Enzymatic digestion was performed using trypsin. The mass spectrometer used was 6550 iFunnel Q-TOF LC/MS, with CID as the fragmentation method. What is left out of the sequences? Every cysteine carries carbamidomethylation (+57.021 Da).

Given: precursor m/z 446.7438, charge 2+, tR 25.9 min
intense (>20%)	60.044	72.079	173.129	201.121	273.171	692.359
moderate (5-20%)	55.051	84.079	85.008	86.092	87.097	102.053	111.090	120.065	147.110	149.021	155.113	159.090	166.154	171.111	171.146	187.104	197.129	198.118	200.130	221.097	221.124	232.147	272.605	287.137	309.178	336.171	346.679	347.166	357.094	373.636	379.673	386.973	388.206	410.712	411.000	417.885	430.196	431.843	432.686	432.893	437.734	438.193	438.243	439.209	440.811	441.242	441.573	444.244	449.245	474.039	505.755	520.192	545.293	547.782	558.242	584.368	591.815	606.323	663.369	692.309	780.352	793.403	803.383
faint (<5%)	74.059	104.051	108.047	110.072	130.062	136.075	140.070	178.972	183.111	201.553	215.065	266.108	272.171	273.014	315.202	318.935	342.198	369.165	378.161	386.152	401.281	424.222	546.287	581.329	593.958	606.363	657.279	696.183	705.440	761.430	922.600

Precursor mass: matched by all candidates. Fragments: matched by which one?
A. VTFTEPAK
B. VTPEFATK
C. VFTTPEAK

The answer is A. Number of matched b and y ions: 8 for A, 4 for B and 5 for C.

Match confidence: highly likely
Assignments: 315.202 [y3] | 444.244 [y4] | 545.293 [y5] | 692.359 [y6] | 346.679 [y6(2+)] | 793.403 [y7] | 201.121 [b2] | 449.245 [b4] | 388.206 [y7-H2O(2+)] | 183.111 [b2-H2O] | 173.129 [a2] | 437.734 [p-H2O(2+)] | 72.079 [imm(V)] | 74.059 [imm(T)] | 84.079 [imm(K-NH3)]